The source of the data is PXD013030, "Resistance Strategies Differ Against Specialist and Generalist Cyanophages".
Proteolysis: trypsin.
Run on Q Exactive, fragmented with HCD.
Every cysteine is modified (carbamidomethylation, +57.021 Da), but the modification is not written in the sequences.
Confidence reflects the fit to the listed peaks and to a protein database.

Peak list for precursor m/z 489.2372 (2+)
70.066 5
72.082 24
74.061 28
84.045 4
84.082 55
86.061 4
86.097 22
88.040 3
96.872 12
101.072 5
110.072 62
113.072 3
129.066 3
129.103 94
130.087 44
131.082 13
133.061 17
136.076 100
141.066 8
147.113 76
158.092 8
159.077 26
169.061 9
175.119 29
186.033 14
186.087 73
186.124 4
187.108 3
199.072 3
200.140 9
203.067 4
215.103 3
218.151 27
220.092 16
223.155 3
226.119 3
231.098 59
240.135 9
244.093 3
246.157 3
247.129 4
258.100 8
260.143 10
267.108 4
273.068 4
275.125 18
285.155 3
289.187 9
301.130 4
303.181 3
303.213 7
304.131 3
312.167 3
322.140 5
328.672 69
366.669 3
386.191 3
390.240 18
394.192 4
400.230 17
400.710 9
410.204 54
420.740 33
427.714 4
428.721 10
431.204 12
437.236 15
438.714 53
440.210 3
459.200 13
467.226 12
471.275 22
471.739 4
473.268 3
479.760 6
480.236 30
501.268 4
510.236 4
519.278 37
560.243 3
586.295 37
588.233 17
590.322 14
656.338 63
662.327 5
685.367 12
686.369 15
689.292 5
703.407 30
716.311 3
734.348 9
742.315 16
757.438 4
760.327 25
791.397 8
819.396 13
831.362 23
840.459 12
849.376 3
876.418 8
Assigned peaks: 147.113 y1, 218.151 y2, 289.187 y3, 390.240 y4, 519.278 y5, 260.143 y5(2+), 656.338 y6, 328.672 y6(2+), 819.396 y7, 410.204 y7(2+), 876.418 y8, 438.714 y8(2+), 159.077 b2, 322.140 b3, 459.200 b4, 689.292 b6, 760.327 b7, 831.362 b8, 129.103 y1-18, 130.087 y1-17, 200.140 y2-18, 187.108 y4-17(2+), 501.268 y5-18, 141.066 b2-18, 304.131 b3-18, 742.315 b7-18, 74.061 a1, 131.082 a2, 431.204 a4, 480.236 precursor-18(2+), 231.098 int ET, 267.108 int HE, 301.130 int YH, 84.045 immonium E-18, 84.082 immonium K-17, 110.072 immonium H, 136.076 immonium Y
Peptide call: TGYHETAAK [confident, 99%]
PTMs: none; Calculated mass: 976.4614 Da; Precursor mass error: -1.6 ppm; Bond coverage: 8 of 8; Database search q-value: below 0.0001